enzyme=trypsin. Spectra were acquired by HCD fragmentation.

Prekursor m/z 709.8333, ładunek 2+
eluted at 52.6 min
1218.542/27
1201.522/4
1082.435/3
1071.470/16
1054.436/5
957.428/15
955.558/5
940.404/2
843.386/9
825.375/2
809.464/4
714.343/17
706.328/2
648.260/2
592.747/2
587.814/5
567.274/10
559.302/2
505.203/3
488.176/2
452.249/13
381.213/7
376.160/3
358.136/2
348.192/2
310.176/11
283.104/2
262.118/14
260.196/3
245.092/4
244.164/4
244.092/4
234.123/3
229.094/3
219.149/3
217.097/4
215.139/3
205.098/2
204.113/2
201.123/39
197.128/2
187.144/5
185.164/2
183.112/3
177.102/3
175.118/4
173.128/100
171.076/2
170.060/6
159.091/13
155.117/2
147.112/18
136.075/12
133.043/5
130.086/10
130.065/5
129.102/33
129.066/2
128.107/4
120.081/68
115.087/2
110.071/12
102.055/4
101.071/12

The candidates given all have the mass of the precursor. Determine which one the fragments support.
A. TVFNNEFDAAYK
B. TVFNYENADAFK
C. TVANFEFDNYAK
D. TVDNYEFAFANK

A; TVFNNEFDAAYK. Matching b and y ions: 12 for A, 7 for B, 5 for C and 4 for D.

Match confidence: 0.99
Assignments: 147.112 [y1+ +K], 310.176 [y2+ +Y], 381.213 [y3+ +A], 452.249 [y4+ +A], 567.274 [y5+ +D], 714.343 [y6+ +F], 843.386 [y7+ +E], 957.428 [y8+ +N], 1071.470 [y9+ +N], 1218.542 [y10+ +F], 201.123 [b2+ +TV], 348.192 [b3+ +F], 129.102 [y1-H2O+], 130.086 [y1-NH3+], 825.375 [y7-H2O+], 940.404 [y8-NH3+], 1054.436 [y9-NH3+], 1201.522 [y10-NH3+], 183.112 [b2-H2O+], 173.128 [a2+], 229.094 [int. NN], 234.123 [int. FN-CO], 244.092 [int. NE], 262.118 [int. FN], 358.136 [int. NNE], 376.160 [int. FNN], 505.203 [int. FNNE], 102.055 [imm(E)], 120.081 [imm(F)], 136.075 [imm(Y)]